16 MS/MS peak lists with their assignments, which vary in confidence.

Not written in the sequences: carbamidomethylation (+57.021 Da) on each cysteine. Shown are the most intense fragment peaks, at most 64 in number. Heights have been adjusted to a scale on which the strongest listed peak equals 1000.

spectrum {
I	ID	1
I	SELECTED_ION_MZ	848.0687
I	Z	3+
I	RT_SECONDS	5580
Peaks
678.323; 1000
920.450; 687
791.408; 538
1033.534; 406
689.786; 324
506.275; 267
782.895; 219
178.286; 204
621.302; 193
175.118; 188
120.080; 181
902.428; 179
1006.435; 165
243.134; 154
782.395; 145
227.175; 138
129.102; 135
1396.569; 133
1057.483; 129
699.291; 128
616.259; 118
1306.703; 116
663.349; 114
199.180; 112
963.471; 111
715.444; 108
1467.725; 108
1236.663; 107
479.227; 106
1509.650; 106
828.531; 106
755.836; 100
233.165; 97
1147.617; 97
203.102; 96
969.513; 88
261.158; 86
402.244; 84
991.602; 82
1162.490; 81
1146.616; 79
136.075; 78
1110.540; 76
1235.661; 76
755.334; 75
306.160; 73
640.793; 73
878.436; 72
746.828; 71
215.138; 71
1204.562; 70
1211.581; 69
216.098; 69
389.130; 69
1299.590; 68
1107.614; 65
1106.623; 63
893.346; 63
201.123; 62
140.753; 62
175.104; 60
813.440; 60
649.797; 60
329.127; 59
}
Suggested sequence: NTDS(ph)PRAALSSSELLELGDSLMR
Confidence: fairly high
Fragment annotation:
175.118 → y1
199.180 → internal LL-28
201.123 → internal LS
215.138 → internal EL-28
216.098 → b2
227.175 → internal LL
243.134 → internal EL
306.160 → y2
506.275 → y4
621.302 → y5
649.797 → b13-98^2
678.323 → y6
689.786 → b13-18^2
755.334 → b14^2
755.836 → b14^2 M+1
791.408 → y7
893.346 → b8
920.450 → y8
1006.435 → b9
1033.534 → y9
1146.616 → y10
1147.617 → y10 M+1
1162.490 → b11-18
1396.569 → b13
1509.650 → b14

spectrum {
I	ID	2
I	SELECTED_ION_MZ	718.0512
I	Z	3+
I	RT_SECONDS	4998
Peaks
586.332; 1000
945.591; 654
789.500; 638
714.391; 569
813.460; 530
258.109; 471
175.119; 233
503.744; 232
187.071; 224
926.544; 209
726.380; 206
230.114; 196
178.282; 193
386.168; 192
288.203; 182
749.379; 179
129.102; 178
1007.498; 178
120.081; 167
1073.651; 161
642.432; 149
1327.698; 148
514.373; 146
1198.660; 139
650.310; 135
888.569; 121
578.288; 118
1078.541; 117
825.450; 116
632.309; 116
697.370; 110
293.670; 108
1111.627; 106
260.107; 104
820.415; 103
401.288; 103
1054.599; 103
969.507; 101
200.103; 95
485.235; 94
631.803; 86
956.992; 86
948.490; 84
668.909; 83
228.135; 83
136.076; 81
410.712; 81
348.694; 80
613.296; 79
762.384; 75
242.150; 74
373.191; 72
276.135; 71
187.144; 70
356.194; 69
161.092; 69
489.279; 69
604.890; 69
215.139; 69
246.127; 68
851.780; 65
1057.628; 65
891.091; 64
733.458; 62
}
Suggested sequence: CPLHAAVAADAQGVFQILIR via the M+2 peak
Confidence: fairly high
Next best: CPLHAAVAADAQ(deam)GVFQILIR via the M+1 peak (very low)
A deamidated peptide is hard to tell from a heavier isotope of the unmodified one.
Fragment annotation (best match):
120.081 → imm. F
175.119 → y1
242.150 → internal AAV
258.109 → internal AAD
288.203 → y2
356.194 → internal AQGV
386.168 → internal ADAQ
401.288 → y3
410.712 → b8^2
503.744 → b10^2
514.373 → y4
631.803 → b13^2
632.309 → b13^2 M+1
642.432 → y5
650.310 → b6
749.379 → b7
789.500 → y6
813.460 → y16-17^2
820.415 → b8
888.569 → y7
945.591 → y8
1073.651 → y9

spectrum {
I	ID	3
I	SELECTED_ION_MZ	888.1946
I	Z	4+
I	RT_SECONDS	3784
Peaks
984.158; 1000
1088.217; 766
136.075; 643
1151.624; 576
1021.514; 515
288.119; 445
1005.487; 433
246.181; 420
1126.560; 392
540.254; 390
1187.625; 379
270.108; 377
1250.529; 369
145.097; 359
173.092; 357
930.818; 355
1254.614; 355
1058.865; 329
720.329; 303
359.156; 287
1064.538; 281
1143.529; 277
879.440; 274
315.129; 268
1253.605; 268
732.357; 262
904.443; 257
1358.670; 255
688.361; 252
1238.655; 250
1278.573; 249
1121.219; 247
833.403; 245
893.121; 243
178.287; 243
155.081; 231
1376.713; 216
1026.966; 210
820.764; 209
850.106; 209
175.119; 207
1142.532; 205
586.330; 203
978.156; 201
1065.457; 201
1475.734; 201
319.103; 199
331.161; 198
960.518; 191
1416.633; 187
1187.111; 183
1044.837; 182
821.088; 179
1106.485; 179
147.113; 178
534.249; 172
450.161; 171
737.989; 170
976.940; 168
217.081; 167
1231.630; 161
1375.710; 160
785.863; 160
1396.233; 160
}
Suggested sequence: ATDAQLCLESSPKDNPSIFVHSPHALMLQDVK via the M+1 peak
Confidence: fairly high
Fragment annotation:
145.097 → a2
147.113 → y1
155.081 → b2-18
173.092 → b2
246.181 → y2
270.108 → b3-18
288.119 → b3
315.129 → internal DAQ
331.161 → a4
359.156 → b4
688.361 → y12^2
820.764 → y22^3
1021.514 → y27^3
1151.624 → y10
1187.111 → y21^2
1238.655 → y11
1375.710 → y12
1376.713 → y12 M+1

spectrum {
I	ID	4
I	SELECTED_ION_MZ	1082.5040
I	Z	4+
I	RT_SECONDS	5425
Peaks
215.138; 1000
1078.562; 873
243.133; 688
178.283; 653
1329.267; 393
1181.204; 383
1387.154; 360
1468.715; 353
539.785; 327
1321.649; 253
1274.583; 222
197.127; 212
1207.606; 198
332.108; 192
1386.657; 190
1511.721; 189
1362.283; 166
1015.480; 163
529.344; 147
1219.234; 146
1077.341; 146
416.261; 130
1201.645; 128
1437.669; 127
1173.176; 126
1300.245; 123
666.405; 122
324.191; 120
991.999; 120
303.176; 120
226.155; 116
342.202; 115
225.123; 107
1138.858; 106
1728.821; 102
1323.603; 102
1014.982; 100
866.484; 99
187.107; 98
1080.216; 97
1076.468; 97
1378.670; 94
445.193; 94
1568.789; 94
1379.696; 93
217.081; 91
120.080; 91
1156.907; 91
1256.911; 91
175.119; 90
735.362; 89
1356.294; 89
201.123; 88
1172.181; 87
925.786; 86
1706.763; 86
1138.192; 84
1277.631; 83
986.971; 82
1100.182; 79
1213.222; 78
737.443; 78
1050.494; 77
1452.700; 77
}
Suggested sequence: no reliable match

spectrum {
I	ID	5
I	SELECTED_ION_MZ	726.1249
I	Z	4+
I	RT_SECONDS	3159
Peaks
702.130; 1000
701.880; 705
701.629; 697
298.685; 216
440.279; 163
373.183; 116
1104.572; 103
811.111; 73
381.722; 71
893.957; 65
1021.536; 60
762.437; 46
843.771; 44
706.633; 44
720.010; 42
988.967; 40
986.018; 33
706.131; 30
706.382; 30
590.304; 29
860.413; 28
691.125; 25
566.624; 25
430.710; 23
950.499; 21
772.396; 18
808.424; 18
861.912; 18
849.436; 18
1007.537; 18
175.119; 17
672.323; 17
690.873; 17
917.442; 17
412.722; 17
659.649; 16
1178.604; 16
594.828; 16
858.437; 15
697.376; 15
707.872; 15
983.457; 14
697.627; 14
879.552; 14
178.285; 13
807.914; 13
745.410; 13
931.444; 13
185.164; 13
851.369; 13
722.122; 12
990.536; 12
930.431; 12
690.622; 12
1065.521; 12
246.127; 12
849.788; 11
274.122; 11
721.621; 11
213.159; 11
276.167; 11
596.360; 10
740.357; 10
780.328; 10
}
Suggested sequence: TRDPTPRPPGLPEEATALAAPS(ph)PPRAR
Confidence: high
Fragment annotation:
175.119 → y1
298.685 → y5^2
373.183 → b3
381.722 → y7-98^2
412.722 → b7^2
430.710 → y7^2
594.828 → b11^2
596.360 → y5
701.629 → parent-98^4
701.880 → parent-98^4 M+1
702.130 → parent-98^4 M+2
707.872 → b13^2
721.621 → parent-18^4
762.437 → y7-98
772.396 → b14^2
807.914 → b15^2
808.424 → y16-98^2
843.771 → y24^3
849.436 → b16-18^2
858.437 → b16^2
860.413 → y7
893.957 → b17^2
931.444 → y8
950.499 → b18^2
986.018 → b19^2
990.536 → y20-98^2
1021.536 → b20^2
1104.572 → b22-98^2

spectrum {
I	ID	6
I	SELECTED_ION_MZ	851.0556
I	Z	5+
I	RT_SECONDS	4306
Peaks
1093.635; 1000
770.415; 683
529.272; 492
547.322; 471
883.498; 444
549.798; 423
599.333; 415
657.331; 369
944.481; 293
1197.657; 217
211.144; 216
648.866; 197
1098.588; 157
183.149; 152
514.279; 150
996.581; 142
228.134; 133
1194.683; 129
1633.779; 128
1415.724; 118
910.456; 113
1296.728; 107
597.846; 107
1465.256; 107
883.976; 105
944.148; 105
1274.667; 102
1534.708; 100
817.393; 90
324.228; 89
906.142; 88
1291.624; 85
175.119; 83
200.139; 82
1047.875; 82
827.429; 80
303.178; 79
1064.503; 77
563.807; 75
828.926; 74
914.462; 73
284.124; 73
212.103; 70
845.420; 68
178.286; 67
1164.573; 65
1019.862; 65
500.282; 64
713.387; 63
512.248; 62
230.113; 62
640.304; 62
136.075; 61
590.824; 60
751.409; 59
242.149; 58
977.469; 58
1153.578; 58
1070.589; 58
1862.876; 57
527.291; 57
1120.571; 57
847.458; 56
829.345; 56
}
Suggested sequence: RKGELESNLAVVN(deam)GANISVIQHESPADVQTPLIIQPEQR
Confidence: medium
Next best: RKGELESNLAVVNGAN(deam)ISVIQHESPADVQTPLIIQPEQR (very low)
The site of the modification is ambiguous.
Fragment annotation (best match):
175.119 → y1
183.149 → internal PL-28
200.139 → internal NL-28
211.144 → internal PL
212.103 → internal QT-18
228.134 → internal NL
230.113 → internal QT
242.149 → internal IQ
284.124 → internal PAD
303.178 → y2
324.228 → internal PLI
512.248 → y4-17
514.279 → b9^2
529.272 → y4
547.322 → y9^2
549.798 → b10^2
590.824 → b11-17^2
597.846 → y10^2
599.333 → b11^2
640.304 → y5-17
648.866 → b12^2
657.331 → y5
713.387 → b6
770.415 → y6
827.429 → b16^2
847.458 → parent-18^5
883.498 → y7
883.976 → b17^2
914.462 → b8
944.148 → b27^3
944.481 → b27^3 M+1
996.581 → y8
1019.862 → b29^3
1070.589 → a10
1093.635 → y9
1098.588 → b10
1194.683 → y10
1197.657 → b11
1296.728 → b12
1415.724 → b27^2
1465.256 → b28^2

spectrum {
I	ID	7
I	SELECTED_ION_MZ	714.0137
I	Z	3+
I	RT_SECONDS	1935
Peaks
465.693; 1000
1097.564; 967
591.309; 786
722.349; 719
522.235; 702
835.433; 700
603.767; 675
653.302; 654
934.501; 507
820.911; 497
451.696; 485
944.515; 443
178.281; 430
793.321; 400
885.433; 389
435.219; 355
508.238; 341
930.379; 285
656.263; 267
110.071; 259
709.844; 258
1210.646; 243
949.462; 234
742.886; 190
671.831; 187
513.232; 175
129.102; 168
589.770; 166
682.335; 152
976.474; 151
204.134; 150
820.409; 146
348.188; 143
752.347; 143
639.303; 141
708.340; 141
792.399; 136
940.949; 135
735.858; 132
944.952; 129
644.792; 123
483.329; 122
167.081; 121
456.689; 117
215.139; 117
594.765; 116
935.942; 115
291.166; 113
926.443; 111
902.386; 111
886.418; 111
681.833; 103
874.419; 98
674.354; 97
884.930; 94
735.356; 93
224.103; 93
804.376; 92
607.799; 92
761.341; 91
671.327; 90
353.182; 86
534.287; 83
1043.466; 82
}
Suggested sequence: no peptide assigned

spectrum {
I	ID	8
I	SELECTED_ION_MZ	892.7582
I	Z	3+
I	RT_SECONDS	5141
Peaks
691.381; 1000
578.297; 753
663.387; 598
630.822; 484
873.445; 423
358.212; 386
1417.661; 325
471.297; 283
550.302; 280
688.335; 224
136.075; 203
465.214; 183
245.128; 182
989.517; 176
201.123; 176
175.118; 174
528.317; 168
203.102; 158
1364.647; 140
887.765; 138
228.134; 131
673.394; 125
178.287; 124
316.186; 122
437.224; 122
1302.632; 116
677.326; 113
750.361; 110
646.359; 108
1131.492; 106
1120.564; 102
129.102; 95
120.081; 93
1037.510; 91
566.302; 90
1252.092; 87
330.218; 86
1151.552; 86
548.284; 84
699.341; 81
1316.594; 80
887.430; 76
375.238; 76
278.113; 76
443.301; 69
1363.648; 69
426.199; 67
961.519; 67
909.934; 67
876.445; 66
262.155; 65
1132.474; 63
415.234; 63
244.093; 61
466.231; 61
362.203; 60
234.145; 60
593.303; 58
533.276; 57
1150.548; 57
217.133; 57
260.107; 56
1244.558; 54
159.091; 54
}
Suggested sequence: NLLN(deam)HPWIMQDYNYPVEWQSK
Confidence: fairly high
Fragment annotation:
129.102 → y1-18
136.075 → imm. Y
159.091 → imm. W
228.134 → b2
234.145 → y2
362.203 → y3
437.224 → y7^2
548.284 → y4
593.303 → b5
677.326 → y5
873.445 → y7
876.445 → b7
961.519 → a8
989.517 → b8
1120.564 → b9
1150.548 → y9
1363.648 → b11

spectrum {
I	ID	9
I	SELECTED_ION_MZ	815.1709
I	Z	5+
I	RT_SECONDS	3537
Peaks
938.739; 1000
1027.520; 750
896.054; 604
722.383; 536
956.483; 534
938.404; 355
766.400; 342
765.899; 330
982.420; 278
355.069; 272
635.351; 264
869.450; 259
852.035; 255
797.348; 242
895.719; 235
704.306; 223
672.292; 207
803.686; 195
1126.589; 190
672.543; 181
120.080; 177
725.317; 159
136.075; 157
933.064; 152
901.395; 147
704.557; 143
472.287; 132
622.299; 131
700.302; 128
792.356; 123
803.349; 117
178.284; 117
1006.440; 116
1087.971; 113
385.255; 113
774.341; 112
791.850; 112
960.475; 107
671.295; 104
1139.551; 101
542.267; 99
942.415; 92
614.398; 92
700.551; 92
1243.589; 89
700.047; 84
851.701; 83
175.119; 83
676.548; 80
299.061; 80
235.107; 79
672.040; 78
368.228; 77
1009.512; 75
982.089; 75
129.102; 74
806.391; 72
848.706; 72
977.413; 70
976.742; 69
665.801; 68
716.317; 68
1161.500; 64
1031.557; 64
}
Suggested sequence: RANAEPCGHSIHHDYHQ(deam)YFSYNQMVASFSYSPIR via the M+1 peak
Confidence: low
Next best: RANAEPCGHSIHHDYHQYFSYNQMVASFSYSPIR via the M+2 peak (very low)
A deamidated peptide is hard to tell from a heavier isotope of the unmodified one.
Fragment annotation (best match):
120.080 → imm. F
136.075 → imm. Y
175.119 → y1
235.107 → internal FS
368.228 → y3-17
385.255 → y3
472.287 → y4
542.267 → b5
622.299 → b6-17
635.351 → y5
665.801 → b12^2
671.295 → b17^3
722.383 → y6
791.850 → b14^2
792.356 → b14^2 M+1
803.686 → b20^3
869.450 → y7
896.054 → b22^3
938.739 → b23^3
956.483 → y8
982.420 → b24^3
1006.440 → b17^2
1009.512 → y9-18
1027.520 → y9
1087.971 → b18^2
1126.589 → y10
1161.500 → b19^2

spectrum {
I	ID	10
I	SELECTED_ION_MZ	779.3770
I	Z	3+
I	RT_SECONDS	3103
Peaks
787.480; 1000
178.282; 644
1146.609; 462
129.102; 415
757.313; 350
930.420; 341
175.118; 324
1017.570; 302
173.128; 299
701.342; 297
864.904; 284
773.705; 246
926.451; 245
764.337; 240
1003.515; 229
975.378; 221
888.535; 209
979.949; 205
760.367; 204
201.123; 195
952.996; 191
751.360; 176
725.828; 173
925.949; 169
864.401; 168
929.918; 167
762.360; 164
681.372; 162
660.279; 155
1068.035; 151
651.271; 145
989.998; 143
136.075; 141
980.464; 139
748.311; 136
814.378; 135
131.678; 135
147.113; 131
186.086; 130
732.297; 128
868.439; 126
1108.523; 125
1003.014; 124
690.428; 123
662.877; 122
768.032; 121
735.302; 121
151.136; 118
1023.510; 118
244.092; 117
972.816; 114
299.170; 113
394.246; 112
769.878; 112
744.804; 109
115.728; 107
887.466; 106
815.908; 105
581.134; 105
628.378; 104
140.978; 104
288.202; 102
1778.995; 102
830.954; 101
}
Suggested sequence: N(deam)GANKDMQDSKEETPLFLAAR
Confidence: fairly high
Fragment annotation:
175.118 → y1
244.092 → b3
394.246 → y7^2
651.271 → b12-18^2
660.279 → b12^2
681.372 → y12^2
690.428 → y6
732.297 → b7
773.705 → parent-17^3
787.480 → y7
868.439 → y15^2
888.535 → y8
925.949 → y16^2
926.451 → y16^2 M+1
975.378 → b9
989.998 → y17^2
1017.570 → y9
1146.609 → y10

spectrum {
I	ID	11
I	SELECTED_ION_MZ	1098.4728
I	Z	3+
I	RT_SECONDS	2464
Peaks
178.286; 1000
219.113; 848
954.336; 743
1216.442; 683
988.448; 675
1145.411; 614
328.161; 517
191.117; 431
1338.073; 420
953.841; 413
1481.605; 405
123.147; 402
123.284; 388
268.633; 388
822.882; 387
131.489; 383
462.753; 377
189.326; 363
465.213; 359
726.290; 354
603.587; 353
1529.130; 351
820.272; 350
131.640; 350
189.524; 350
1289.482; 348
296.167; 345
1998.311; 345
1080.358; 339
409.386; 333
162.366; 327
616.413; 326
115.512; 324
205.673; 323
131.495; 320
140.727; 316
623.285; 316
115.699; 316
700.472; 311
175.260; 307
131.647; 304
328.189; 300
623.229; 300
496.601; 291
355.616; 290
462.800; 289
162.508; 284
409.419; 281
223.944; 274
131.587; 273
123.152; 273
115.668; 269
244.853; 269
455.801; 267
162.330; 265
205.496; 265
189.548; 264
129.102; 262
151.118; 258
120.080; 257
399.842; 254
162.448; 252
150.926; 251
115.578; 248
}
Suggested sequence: AFLDGDADAHQNN(deam)STSSNSDSGIGNFHQEEK
Confidence: very low
Next best: AFLDGDADAHQN(deam)NSTSSNSDSGIGNFHQEEK (very low); AFLDGDADAHQNNSTSSNSDSGIGNFHQEEK via the M+1 peak (very low); AFLDGDADAHQNNSTSSN(deam)SDSGIGNFHQEEK (very low)
A deamidated peptide is hard to tell from a heavier isotope of the unmodified one.
Fragment annotation (best match):
120.080 → imm. F
129.102 → y1-18
191.117 → a2
219.113 → b2
988.448 → y8
1338.073 → y25^2
1481.605 → y28^2
1529.130 → y29-18^2

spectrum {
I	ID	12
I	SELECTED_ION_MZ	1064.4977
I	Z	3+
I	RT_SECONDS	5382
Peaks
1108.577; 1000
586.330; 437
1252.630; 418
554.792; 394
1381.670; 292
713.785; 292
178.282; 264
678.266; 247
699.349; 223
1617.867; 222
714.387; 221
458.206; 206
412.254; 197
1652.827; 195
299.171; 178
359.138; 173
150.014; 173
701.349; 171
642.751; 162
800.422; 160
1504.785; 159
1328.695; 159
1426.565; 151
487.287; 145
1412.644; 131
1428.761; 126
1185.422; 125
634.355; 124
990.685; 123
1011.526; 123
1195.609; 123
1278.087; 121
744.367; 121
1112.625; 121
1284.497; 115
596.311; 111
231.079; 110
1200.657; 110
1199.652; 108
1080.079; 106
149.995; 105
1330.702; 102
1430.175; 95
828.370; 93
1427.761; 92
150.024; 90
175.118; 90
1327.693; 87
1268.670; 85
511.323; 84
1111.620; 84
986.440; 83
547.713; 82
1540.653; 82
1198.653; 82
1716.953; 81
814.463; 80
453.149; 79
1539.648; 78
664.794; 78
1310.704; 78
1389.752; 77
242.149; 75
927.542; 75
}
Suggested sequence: RDT(ph)PTESSCAVAAIGTLEGSPPGISTSFFR
Confidence: medium
Next best: RDTPTES(ph)SCAVAAIGTLEGSPPGISTSFFR (very low); RDTPTESS(ph)CAVAAIGTLEGSPPGISTSFFR (very low)
The site of the modification is ambiguous.
Fragment annotation (best match):
175.118 → y1
242.149 → internal AVA
453.149 → b3
554.792 → y10^2
642.751 → b11^2
664.794 → b13-98^2
678.266 → b12^2
713.785 → b13^2
744.367 → y6
1011.526 → y9
1108.577 → y10
1185.422 → b10
1195.609 → y11
1252.630 → y12
1284.497 → b11
1381.670 → y13
1426.565 → b13
1539.648 → b14
1540.653 → b14 M+1
1652.827 → y16

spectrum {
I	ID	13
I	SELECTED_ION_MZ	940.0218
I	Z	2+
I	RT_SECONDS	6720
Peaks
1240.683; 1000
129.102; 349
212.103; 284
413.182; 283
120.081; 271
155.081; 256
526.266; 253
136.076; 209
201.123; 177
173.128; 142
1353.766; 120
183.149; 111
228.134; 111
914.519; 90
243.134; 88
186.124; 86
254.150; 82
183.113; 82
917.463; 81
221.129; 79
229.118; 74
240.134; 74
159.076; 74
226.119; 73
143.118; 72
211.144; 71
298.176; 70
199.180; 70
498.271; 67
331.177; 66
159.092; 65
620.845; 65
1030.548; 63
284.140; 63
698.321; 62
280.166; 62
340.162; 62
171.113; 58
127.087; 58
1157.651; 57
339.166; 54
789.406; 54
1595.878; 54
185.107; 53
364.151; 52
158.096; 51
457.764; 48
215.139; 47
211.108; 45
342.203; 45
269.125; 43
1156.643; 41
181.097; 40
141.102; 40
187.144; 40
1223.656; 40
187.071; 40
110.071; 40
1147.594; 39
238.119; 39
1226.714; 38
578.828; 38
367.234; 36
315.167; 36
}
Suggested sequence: (+26)-WAELLPLLQQCQVVR
Confidence: fairly high
Fragment annotation:
159.092 → imm. W
185.107 → a1
284.140 → b2
413.182 → b3
498.271 → a4
526.266 → b4
620.845 → y10^2
789.406 → y6
917.463 → y7
1030.548 → y8
1223.656 → y10-17
1240.683 → y10
1353.766 → y11

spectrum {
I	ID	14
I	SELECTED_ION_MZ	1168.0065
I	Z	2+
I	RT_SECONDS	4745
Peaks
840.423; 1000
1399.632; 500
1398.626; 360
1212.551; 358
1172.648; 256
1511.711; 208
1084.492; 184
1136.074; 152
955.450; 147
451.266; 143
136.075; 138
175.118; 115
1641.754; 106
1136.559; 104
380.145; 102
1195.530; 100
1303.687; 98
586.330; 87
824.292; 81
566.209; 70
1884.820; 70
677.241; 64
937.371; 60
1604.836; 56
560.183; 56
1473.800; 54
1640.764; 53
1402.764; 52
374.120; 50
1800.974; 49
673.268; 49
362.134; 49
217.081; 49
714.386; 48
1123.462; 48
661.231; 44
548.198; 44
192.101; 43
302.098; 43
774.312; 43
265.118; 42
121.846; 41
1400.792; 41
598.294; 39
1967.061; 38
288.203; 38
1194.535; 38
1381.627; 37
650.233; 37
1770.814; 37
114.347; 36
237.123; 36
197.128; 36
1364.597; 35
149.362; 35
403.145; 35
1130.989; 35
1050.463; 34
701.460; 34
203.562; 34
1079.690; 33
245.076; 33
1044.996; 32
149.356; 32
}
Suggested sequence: YTDADEELWQEDPYEYIR
Confidence: high
Fragment annotation:
136.075 → imm. Y
175.118 → y1
217.081 → internal TD
237.123 → a2
245.076 → internal DE
265.118 → b2
288.203 → y2
302.098 → internal DAD
362.134 → b3-18
374.120 → internal DEE
380.145 → b3
403.145 → internal TDAD
451.266 → y3
548.198 → b5-18
566.209 → b5
677.241 → b6-18
824.292 → b7
840.423 → y6
937.371 → b8
955.450 → y7
1084.492 → y8
1123.462 → b9
1194.535 → y9-18
1195.530 → y9-17
1212.551 → y9
1398.626 → y10
1399.632 → y10 M+1
1511.711 → y11
1640.764 → y12
1884.820 → y14

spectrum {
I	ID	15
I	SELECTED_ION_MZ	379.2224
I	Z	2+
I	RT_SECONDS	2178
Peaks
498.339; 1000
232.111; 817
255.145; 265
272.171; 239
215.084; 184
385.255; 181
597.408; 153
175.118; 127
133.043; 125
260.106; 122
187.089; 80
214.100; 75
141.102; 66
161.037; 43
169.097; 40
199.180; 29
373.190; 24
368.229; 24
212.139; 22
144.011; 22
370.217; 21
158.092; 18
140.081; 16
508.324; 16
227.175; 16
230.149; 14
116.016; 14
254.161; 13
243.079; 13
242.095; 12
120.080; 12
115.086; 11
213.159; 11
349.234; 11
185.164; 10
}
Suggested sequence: AGMLLPR
Confidence: fairly high
Fragment annotation:
158.092 → y1-17
175.118 → y1
199.180 → internal LL-28
227.175 → internal LL
232.111 → a3
242.095 → b3-18
254.161 → y2-18
255.145 → y2-17
260.106 → b3
272.171 → y2
368.229 → y3-17
370.217 → parent-18^2
373.190 → b4
385.255 → y3
498.339 → y4

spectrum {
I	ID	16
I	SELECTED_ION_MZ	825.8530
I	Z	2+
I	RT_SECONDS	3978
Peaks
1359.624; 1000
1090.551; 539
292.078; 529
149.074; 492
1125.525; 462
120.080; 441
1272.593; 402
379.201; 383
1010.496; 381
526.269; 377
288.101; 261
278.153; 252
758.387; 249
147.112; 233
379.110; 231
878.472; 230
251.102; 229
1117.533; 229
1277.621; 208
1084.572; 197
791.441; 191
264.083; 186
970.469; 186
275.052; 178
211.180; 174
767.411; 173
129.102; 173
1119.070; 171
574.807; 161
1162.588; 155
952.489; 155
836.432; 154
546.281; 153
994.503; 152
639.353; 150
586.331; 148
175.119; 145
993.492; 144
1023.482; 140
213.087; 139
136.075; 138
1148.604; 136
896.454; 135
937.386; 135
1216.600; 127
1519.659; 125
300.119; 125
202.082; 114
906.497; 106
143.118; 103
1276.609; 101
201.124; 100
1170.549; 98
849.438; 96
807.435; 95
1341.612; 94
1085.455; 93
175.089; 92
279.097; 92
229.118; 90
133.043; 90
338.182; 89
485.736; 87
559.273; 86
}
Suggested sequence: MCSFDNEQLFTMK
Confidence: high
Fragment annotation:
120.080 → imm. F
129.102 → y1-18
133.043 → imm. C(cam)
147.112 → y1
264.083 → a2
278.153 → y2
292.078 → b2
379.110 → b3
379.201 → y3
526.269 → y4
639.353 → y5
767.411 → y6
896.454 → y7
1010.496 → y8
1125.525 → y9
1272.593 → y10
1341.612 → y11-18
1359.624 → y11
1519.659 → y12

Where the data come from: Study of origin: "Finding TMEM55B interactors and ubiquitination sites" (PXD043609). Sample origin: Homo sapiens. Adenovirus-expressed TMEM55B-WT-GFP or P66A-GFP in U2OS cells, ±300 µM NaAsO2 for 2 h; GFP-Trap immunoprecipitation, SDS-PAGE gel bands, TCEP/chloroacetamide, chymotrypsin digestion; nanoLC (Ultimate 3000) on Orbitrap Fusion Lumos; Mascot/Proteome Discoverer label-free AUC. Conditions of this sample: strain: U2OS; material: cells; genotype: overexpression of TMEM55B-GFP; extract: GFP immunoprecipitation, gel bands. Instrument: Orbitrap Fusion Lumos; fragmentation: HCD.